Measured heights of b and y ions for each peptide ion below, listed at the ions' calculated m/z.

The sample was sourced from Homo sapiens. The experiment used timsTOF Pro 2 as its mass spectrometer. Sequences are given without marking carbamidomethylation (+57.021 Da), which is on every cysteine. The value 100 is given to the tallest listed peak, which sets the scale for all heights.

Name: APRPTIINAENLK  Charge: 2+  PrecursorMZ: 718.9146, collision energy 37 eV
260.197(100.0) = y2
325.198(49.7) = b3
374.240(12.6) = y3
503.282(76.0) = y4
636.383(50.8) = b6
749.467(63.4) = b7
801.446(33.3) = y7
863.510(49.2) = b8
934.547(29.0) = b9
1063.589(50.8) = b10
1112.631(48.6) = y10
1177.632(36.1) = b11

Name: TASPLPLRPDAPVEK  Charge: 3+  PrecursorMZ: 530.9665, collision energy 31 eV
260.124(58.3) = b3
276.155(23.7) = y2
472.277(42.9) = y4
543.314(100.0) = y5
561.319(87.9) = y10 2+
617.861(81.5) = y11 2+
658.341(26.1) = y6
666.388(55.9) = y12 2+
680.398(9.5) = b7
709.904(40.3) = y13 2+
745.422(52.6) = y14 2+
755.393(26.1) = y7
911.495(22.8) = y8
1121.631(14.0) = y10

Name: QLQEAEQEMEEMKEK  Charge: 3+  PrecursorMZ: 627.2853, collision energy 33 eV
242.150(45.8) = b2
276.155(84.1) = y2
404.250(61.4) = y3
535.291(43.8) = y4
570.288(45.8) = b5
664.333(55.0) = y5
691.302(64.6) = y11 2+
699.331(48.6) = b6
793.376(45.8) = y6
802.850(47.0) = b13 2+
819.853(45.8) = y13 2+
876.395(50.2) = y14 2+
924.417(100.0) = y7
956.432(40.6) = b8
1053.459(41.0) = y8
1181.518(25.1) = y9
1310.560(65.3) = y10
1381.597(40.2) = y11

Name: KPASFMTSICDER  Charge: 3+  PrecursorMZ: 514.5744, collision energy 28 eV
304.162(35.2) = y2
346.655(25.6) = y5 2+
382.194(18.8) = b7 2+
384.224(22.0) = b4
419.188(30.4) = y3
425.710(10.5) = b8 2+
531.293(38.4) = b5
579.219(100.0) = y4
662.333(56.5) = b6
692.303(49.4) = y5
763.381(27.9) = b7
779.335(44.0) = y6
850.413(9.3) = b8
880.383(24.9) = y7
963.497(14.3) = b9
1011.423(13.5) = y8

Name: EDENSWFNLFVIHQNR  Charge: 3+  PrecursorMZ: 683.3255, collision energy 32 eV
374.119(34.7) = b3
383.720(100.0) = y6 2+
417.220(96.9) = y3
457.254(60.6) = y7 2+
488.162(67.3) = b4
513.796(91.7) = y8 2+
554.279(54.4) = y4
570.817(94.3) = y9 2+
575.194(73.0) = b5
644.352(96.9) = y10 2+
667.363(72.6) = y5
737.391(40.9) = y11 2+
761.274(44.6) = b6
766.432(63.7) = y6
780.907(62.2) = y12 2+
837.929(64.7) = y13 2+
902.450(55.4) = y14 2+
913.500(61.7) = y7
959.963(60.1) = y15 2+
1022.385(58.5) = b8
1026.584(29.0) = y8
1140.627(28.0) = y9

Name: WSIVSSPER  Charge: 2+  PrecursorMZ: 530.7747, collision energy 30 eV
274.119(58.4) = b2
387.203(20.6) = b3
401.214(49.4) = y3
486.271(39.4) = b4
488.246(34.4) = y4
573.303(22.1) = b5
575.278(91.5) = y5
674.347(100.0) = y6
757.388(21.7) = b7
787.431(46.8) = y7
874.463(40.7) = y8

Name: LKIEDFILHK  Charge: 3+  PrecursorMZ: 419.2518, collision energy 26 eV
284.172(66.5) = y2
329.208(81.8) = y5 2+
386.721(90.4) = y6 2+
397.256(82.3) = y3
451.243(100.0) = y7 2+
510.340(58.3) = y4
555.321(50.2) = b9 2+
571.832(80.9) = y9 2+
599.340(44.0) = b5
746.408(48.8) = b6
772.435(46.4) = y6
901.478(47.4) = y7
1014.562(53.1) = y8

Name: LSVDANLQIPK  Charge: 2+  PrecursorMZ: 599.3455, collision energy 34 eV
244.166(37.8) = y2
300.192(21.3) = b3
357.250(37.2) = y3
415.219(43.0) = b4
485.308(100.0) = y4
598.392(34.4) = y5
712.435(45.4) = y6
713.383(40.6) = b7
783.472(39.3) = y7
841.441(34.8) = b8
898.499(54.0) = y8
954.525(15.9) = b9
997.568(36.0) = y9
1084.600(31.4) = y10

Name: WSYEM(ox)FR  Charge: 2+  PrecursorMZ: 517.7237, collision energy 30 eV
274.119(10.9) = b2
322.187(15.9) = y2
437.182(9.3) = b3
469.223(39.5) = y3
598.265(43.7) = y4
761.329(52.5) = y5
848.361(100.0) = y6
860.328(14.3) = b6